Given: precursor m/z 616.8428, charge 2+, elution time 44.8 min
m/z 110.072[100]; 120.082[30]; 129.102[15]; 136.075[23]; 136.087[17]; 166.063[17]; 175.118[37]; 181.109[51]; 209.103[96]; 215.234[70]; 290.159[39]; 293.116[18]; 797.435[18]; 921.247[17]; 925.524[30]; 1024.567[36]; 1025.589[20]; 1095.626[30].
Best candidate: HAVFYEVLVR
ID confidence: good
PTMs: none; Elemental formula: C59H89N15O14; Monoisotopic mass: 1231.6713 Da; Error: -0.2 ppm; Intensity explained: 71%; Backbone bonds with an ion: 4 of 9; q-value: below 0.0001; Protein's organism: Mycobacterium tuberculosis; Observed mass: 1231.671 Da; Stretches of unproven order: F4-V9
Marked peaks:
m/z 110.072[100] [imm H]; 120.082[30] [imm F]; 129.102[15] [unknown]; 136.075[23] [imm Y]; 136.087[17] [unknown]; 166.063[17] [unknown]; 175.118[37] [y_1]; 181.109[51] [a_2]; 209.103[96] [b_2]; 215.234[70] [unknown]; 290.159[39] [b_3-H2O]; 293.116[18] [unknown]; 797.435[18] [unknown]; 921.247[17] [unknown]; 925.524[30] [y_7]; 1024.567[36] [y_8]; 1025.589[20] [unknown]; 1095.626[30] [y_9].

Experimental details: Organism of origin: Mycobacterium tuberculosis. Sample conditions: material: cells; medium: Middlebrook 7H9 with OADC; extract: whole-cell lysate, in-gel trypsin digest. Digest: trypsin. MS instrument: Q Exactive.